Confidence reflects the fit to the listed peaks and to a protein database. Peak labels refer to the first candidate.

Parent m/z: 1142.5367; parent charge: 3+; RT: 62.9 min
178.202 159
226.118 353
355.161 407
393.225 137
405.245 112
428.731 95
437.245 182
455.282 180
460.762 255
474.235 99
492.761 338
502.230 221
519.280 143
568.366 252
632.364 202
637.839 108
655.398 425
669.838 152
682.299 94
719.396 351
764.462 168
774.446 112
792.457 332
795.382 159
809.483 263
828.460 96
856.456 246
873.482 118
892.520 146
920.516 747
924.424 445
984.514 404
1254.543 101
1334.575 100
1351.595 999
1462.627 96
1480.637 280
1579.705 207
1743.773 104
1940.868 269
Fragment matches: 393.225 is y3 +AFR, 682.299 is y5 +C[Carbamidomethyl]E, 795.382 is y6 +I, 924.424 is y7 +E, 1254.543 is y10 +TND, 1351.595 is y11 +P, 1480.637 is y12 +E, 1579.705 is y13 +V, 1940.868 is y16 +PTY, 519.280 is b3 +[TMT6plex]-M[Oxidation]AA, 632.364 is b4 +L, 719.396 is b5 +S, 856.456 is b6 +H, 428.731 is b6^2, 984.514 is b7 +Q, 492.761 is b7^2, 669.838 is b10^2 +PQE, 1334.575 is y11-NH3, 1462.627 is y12-H2O, 455.282 is b3-CH4SO, 568.366 is b4-CH4SO, 655.398 is b5-CH4SO, 792.457 is b6-CH4SO, 920.516 is b7-CH4SO, 828.460 is a6, 226.118 is internal QP, 355.161 is internal PQE, 502.230 is internal PQEF
Suggested sequence: [TMT6plex]-M[Oxidation]AALSHQPQEFPTYVEPTNDEIC[Carbamidomethyl]EAFR
Estimated confidence: very strong, 99%
Chemical formula: C147[13C]4H226N37[15N]O49S2
Precursor mass error: -0.7 ppm
Share of listed intensity explained: 81%
Protein's organism: Mus musculus
Measured neutral mass: 3424.588 Da
Residues whose order the peaks leave open: M1-A3, P8-E10, P12-Y14, T18-D20, C23-E24, A25-R27

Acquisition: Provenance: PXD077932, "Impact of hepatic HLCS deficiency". This sample is of Mus musculus origin. Sample conditions: run type: fraction series; material: liver; genotype: Hlcs floxed; time: 24 h fasted; tmt mix: eGFP-injected control and iCre-injected Hlcs liver knockout; fraction: 18. Cleavage enzyme: trypsin. Data were collected with HCD fragmentation on Orbitrap Fusion Lumos.